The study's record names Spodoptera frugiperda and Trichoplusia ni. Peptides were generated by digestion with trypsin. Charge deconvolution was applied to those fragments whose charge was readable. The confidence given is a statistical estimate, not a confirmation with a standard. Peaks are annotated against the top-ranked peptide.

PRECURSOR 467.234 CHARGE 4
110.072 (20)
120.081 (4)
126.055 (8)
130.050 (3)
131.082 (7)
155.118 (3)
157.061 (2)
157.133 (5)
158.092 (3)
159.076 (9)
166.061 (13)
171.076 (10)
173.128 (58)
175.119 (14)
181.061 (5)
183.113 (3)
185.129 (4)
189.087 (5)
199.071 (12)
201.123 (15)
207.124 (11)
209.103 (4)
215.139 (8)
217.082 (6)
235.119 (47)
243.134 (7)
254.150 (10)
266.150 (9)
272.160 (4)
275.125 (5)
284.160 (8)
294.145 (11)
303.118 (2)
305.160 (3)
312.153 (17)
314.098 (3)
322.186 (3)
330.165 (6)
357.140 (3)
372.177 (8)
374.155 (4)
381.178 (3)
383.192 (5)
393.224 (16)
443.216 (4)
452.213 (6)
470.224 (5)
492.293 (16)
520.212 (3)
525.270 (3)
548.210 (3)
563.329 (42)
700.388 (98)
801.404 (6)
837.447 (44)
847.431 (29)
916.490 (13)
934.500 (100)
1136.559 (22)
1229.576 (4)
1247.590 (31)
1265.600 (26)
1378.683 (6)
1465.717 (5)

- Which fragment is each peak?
  175.12	y1
322.19	y2
393.22	y3
492.29	y4
563.33	y5
700.39	y6
837.45	y7
934.50	y8
525.27	y9^2
1136.56	y10
1265.60	y11
1378.68	y12
1465.72	y13
217.08	b2
330.17	b3
158.09	y1-NH3
305.16	y2-NH3
1247.59	y11-H2O
199.07	b2-H2O
312.15	b3-H2O
383.19	b4-H2O
470.22	b5-H2O
189.09	a2
131.08	internal-AS-CO
157.13	internal-IA-CO
159.08	internal-AS
173.13	internal-SI-CO
183.11	internal-SI-H2O
185.13	internal-IA
201.12	internal-SI
207.12	internal-PH-CO
209.10	internal-HA
215.14	internal-LE-CO
235.12	internal-PH
243.13	internal-LE
254.15	internal-SIA-H2O
272.16	internal-SIA
275.13	internal-HH
372.18	internal-PHH
443.22	internal-PHHA
110.07	imm(H)
120.08	imm(F)

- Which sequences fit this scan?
  ESIASLESDPHHAVAFR 99%

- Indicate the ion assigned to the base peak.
  m/z 934.500 is identified as y8, representing the last 8 residues (PHHAVAFR), charge 1+.